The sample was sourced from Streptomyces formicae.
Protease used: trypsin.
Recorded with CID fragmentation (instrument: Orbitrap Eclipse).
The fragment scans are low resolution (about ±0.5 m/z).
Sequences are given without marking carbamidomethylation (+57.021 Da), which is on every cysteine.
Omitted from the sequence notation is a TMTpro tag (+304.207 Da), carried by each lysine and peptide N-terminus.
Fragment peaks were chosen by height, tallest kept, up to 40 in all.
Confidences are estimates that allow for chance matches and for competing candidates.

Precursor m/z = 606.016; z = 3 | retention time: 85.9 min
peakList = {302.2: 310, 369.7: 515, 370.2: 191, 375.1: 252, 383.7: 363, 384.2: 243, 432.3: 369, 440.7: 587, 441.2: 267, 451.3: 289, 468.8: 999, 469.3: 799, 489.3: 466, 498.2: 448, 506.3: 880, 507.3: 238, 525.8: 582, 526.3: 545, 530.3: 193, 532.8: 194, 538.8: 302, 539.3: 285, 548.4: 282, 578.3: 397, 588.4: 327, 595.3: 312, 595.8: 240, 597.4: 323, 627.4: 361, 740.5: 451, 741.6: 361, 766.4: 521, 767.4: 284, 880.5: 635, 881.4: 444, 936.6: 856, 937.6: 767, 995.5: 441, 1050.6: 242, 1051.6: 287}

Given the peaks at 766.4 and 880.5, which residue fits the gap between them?
A difference of 114.1 is observed; it matches asparagine (N), residue mass 114.0.

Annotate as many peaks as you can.
627.4: y5+ | 740.5: y6+ | 936.6: y8+ | 468.8: y8++ | 1050.6: y9+ | 525.8: y9++ | 506.3: b2+ | 766.4: b4+ | 880.5: b5+ | 489.3: b6++ | 538.8: b7++ | 595.3: b8++ | 384.2: y3-NH3+ or b4++ | 530.3: b7-H2O++ or b7-NH3++ | 507.3: b2+ M+1 | 767.4: b4+ M+1 | 881.4: b5+ M+1

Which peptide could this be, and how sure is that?
SNPYNPVLEPLLR [99%]

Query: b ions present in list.
b2, b4, b5, b6, b7 and b8.

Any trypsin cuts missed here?
No, none.